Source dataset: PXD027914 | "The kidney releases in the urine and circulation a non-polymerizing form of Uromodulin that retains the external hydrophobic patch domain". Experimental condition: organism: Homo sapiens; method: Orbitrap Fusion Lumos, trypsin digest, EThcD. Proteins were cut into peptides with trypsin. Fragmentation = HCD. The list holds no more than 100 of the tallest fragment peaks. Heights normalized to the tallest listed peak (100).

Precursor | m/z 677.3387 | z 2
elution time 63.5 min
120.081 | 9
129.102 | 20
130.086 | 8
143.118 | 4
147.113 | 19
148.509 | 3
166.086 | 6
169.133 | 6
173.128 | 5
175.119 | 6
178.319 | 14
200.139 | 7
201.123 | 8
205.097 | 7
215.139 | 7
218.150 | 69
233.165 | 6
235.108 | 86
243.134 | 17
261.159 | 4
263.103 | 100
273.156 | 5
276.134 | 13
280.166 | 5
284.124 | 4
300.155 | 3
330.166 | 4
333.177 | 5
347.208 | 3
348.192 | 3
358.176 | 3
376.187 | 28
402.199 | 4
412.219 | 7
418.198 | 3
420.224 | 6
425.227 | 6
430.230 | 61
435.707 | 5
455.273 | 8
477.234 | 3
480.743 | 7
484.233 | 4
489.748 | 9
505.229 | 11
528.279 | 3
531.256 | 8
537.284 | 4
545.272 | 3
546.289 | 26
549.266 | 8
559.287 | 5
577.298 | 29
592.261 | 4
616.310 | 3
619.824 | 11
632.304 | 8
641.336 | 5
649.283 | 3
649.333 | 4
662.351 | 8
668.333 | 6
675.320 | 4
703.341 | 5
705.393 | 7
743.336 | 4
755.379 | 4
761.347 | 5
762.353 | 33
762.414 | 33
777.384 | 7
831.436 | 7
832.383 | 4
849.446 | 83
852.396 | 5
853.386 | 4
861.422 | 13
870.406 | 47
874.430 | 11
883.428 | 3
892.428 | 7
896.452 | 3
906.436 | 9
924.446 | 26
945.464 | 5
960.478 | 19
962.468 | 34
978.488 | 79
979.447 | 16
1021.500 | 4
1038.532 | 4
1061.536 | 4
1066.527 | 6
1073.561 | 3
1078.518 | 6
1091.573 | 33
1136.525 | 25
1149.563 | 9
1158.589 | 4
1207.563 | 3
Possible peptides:
- DFLESGKFPDAK	99%
Modified residues: none
Monoisotopic mass: 1352.6612 Da
Share of listed intensity explained: 71%
Backbone bonds with an ion: 11 of 11
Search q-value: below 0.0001
Residues whose order the peaks leave open: none
Explained peaks:
120.081: immonium F
129.102: y(1)-H2O
130.086: y(1)-NH3
147.113: y(1)
200.139: y(2)-H2O
201.123: y(2)-NH3
215.139: int. LE-CO
218.150: y(2)
233.165: int. FL-CO
235.108: a(2)
243.134: int. LE
261.159: int. FL
263.103: b(2)
273.156: int. SGK
284.124: int. PDA
330.166: int. LES
333.177: y(3)
348.192: a(3)
358.176: b(3)-H2O
376.187: b(3)
402.199: int. ESGK
412.219: y(4)-H2O
420.224: int. SGKF
425.227: y(8)²⁺
430.230: y(4)
477.234: a(4)
480.743: y(9)-H2O²⁺
489.748: y(9)²⁺
505.229: b(4)
537.284: y(10)-H2O²⁺
546.289: y(10)²⁺
559.287: y(5)-H2O
577.298: y(5)
592.261: b(5)
619.824: y(11)²⁺
649.283: b(6)
668.333: precursor-H2O²⁺
705.393: y(6)
762.414: y(7)
777.384: b(7)
831.436: y(8)-H2O
849.446: y(8)
896.452: a(8)
906.436: b(8)-H2O
924.446: b(8)
960.478: y(9)-H2O
978.488: y(9)
1021.500: b(9)
1073.561: y(10)-H2O
1091.573: y(10)
1136.525: b(10)
1207.563: b(11)
Likely also present: RGQIGENDPVTVSENAWR [z=3] - y(1) 175.119, b(4) 455.273, b(6) 641.336, y(5) 675.320, b(7) 755.379, y(6) 762.353, y(7) 861.422, b(8) 870.406, y(8) 962.468, y(9) 1061.536, b(10) 1066.527, y(10) 1158.589